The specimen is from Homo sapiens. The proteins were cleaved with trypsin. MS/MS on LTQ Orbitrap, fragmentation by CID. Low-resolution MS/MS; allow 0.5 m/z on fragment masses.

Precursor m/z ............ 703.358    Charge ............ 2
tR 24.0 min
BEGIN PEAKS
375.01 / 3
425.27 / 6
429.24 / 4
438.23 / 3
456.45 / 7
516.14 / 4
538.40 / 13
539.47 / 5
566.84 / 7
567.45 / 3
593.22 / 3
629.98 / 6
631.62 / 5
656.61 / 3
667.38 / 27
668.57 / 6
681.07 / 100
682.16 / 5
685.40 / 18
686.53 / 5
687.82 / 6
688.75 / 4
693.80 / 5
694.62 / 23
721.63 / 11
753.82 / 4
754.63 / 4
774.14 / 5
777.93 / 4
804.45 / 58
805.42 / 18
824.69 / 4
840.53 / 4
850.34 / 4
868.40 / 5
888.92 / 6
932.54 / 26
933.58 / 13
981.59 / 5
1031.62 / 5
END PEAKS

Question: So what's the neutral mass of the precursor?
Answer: The value is 1404.701 Da, the product of (m/z − 1.00728) and 2.

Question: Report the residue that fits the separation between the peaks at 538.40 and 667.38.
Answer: A gap of 128.98 fits glutamate (E), residue mass 129.04.

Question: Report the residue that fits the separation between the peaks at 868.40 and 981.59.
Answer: For a gap of 113.19, the match is leucine or isoleucine (L/I), with residue mass 113.08.

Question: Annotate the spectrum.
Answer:
mz,ion
425.27,y3
538.40,y4
667.38,y5
804.45,y6
932.54,y7
1031.62,y8
566.84,y9²⁺
868.40,b8
981.59,b9
694.62,precursor-H2O²⁺
539.47,y4 iso1
668.57,y5 iso1
805.42,y6 iso1
933.58,y7 iso1

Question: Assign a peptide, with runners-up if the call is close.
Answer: SGETVKHEISYR
Est. probability: 99%

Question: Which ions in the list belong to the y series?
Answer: y3, y4, y5, y6, y7, y8 and y9.

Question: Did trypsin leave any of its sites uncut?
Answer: 1 skipped, after K6.

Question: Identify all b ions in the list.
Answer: b8 and b9.